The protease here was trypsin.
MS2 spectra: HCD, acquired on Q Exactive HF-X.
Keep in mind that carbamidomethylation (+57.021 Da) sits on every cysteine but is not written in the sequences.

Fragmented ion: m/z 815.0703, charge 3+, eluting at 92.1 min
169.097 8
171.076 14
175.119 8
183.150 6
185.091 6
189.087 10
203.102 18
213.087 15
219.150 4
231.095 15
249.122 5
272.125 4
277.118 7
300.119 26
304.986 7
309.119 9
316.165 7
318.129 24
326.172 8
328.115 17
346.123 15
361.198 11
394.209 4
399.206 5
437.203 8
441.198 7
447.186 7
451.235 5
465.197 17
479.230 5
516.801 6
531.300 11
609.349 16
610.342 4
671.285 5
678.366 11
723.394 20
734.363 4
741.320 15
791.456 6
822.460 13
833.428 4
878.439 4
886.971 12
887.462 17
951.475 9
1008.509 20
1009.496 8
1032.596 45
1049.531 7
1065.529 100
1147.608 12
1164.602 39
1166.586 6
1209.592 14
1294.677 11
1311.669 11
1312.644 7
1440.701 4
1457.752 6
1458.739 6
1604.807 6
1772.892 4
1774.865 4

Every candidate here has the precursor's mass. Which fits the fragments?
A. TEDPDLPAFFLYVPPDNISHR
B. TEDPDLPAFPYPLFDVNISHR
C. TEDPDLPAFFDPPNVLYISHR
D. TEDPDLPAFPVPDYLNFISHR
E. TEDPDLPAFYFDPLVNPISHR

TEDPDLPAFYFDPLVNPISHR, candidate E. Matched fragment ions of the b and y series: 10 for A, 10 for B, 10 for C, 11 for D and 17 for E.

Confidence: 0.99
Peak labels: {"1032.596": "y9", "318.129": "a3", "723.394": "y6", "203.102": "a2", "328.115": "b3-18", "609.349": "y5", "741.320": "int. PAFYFD", "213.087": "b2-18", "346.123": "b3", "231.095": "b2", "822.460": "y7", "1147.608": "y10", "886.971": "y15^2", "1294.677": "y11", "175.119": "y1", "326.172": "int. PDL", "441.198": "int. DPDL", "316.165": "int. PAF", "1049.531": "y18^2", "516.801": "y9^2", "1604.807": "y13", "1457.752": "y12", "671.285": "b6", "399.206": "y3", "479.230": "int. PAFY", "1440.701": "y12-17", "1772.892": "y15", "878.439": "y15-17^2"}